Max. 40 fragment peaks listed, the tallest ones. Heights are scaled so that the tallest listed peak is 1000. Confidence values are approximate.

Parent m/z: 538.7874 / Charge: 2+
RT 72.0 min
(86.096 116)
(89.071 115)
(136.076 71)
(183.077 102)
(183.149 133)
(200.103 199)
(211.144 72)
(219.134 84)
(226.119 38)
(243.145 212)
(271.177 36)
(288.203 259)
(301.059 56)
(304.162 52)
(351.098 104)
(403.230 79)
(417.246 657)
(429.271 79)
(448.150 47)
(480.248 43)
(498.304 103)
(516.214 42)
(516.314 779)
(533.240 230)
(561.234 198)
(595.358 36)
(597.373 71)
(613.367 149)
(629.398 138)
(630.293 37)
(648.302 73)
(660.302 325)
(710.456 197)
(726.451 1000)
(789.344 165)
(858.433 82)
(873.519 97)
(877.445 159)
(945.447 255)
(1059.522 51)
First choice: SMATGSIPITV (90%)
Modified residues: none
Theoretical neutral mass: 1075.5583 Da
Precursor mass error: +1.8 ppm
Cleavages seen: 2 of 10
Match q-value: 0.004
Species: Homo sapiens
Precursor neutral mass: 1075.560 Da
Assignments:
Imm-L/I 86.096
y2 219.134
y4 429.271
b7-H2O 630.293
b7 648.302
b9 858.433

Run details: The sample was prepared from Homo sapiens. Recorded for this sample: run type: fraction series; strain: SK-N-MC expressing HLA-A*02:01; material: cells; health: Ewing sarcoma; treatment: untreated; extract: HLA class I peptides (bb7.2 immunoprecipitation); fraction: 2. Was there a digestion step? No, the peptides were measured without protease treatment. Which instrument? Orbitrap Fusion.